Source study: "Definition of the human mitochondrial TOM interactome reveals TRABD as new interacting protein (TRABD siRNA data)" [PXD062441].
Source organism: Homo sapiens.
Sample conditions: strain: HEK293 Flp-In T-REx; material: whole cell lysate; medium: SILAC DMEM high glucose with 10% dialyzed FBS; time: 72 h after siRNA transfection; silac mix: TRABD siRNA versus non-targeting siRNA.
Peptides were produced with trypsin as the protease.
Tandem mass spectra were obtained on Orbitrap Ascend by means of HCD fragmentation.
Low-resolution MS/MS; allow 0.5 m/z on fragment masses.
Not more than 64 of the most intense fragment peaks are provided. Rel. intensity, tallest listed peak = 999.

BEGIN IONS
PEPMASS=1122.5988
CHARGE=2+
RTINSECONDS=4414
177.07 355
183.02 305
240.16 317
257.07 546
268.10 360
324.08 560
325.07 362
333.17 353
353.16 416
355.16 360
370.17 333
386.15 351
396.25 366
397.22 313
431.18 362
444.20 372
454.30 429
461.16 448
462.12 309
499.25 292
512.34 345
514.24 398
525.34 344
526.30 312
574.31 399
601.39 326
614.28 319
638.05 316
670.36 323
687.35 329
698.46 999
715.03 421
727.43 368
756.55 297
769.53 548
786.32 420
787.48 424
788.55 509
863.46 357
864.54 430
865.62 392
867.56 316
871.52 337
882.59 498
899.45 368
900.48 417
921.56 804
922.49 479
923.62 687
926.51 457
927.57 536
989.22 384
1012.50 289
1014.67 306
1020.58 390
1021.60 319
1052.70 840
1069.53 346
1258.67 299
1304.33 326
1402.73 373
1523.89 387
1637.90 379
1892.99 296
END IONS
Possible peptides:
* YC[Carbamidomethyl]IGLNETQLGIIAPFWLK[Label:13C(6)15N(2)], probability 99%
Mods: carbamidomethylation on C2 and a heavy SILAC label on K19 | Molecular formula: C100[13C]6H162N22[15N]2O27S | Monoisotopic mass: 2243.1904 Da | Precursor mass error: -3.3 ppm | Source protein: Enoyl-CoA delta isomerase 1, mitochondrial (ECI1, P42126) | Protein positions: 172-190 | Neutral mass: 2243.183 Da | Order not shown by the fragments: Y1-C2, I3-L5, E7-L10, G11-I12, W17-K19
Fragment assignments:
454.30	y3
601.39	y4
698.46	y5
769.53	y6
882.59	y7
1052.70	y9
1523.89	y13
1637.90	y14
324.08	b2
864.54	y7-H2O